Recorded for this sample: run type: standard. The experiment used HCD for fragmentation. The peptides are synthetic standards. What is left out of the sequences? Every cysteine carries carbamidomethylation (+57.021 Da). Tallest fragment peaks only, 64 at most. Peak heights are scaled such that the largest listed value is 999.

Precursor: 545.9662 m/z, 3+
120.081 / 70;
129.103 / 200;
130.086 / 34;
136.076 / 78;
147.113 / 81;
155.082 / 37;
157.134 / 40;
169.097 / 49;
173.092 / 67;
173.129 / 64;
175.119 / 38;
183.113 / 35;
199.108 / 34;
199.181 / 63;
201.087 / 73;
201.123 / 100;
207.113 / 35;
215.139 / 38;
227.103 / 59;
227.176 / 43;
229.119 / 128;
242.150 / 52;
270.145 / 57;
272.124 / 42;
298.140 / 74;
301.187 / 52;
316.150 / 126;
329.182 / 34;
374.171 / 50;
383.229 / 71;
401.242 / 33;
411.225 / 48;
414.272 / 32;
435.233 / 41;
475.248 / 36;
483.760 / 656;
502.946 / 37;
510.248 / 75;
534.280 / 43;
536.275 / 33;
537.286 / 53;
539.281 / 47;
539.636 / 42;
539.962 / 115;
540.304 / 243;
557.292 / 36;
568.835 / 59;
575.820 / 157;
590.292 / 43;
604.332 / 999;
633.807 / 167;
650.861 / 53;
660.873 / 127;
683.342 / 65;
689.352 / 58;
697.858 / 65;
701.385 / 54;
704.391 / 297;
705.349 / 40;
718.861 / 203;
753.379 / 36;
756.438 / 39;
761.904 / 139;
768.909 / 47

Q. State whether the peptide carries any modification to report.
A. None.

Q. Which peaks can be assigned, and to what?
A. y1 +R 175.119, y8++ 435.233, y9++ +P 483.760, y10++ +L 540.304, y11++ +A 575.820, y12++ +G 604.332, y13++ +L 660.873, y14++ +S 704.391, y15++ +D 761.904, b2 +LD 229.119, b3 +S 316.150, b6 +LGA 557.292, y9-NH3++ 475.248, b3-H2O 298.140, b4-H2O 411.225, b6-H2O 539.281, a2 201.123, precursor-H2O+++ 539.962, internal PE-CO 199.108, internal PE 227.103, internal LGA 242.150, internal SLGA 329.182

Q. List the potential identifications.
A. LDSLGALPPEPSRAGR
P(correct): 0.99

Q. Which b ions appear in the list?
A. b2, b3 and b6.

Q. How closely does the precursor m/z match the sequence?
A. Theory gives m/z 545.9653; the error is then +1.7 ppm.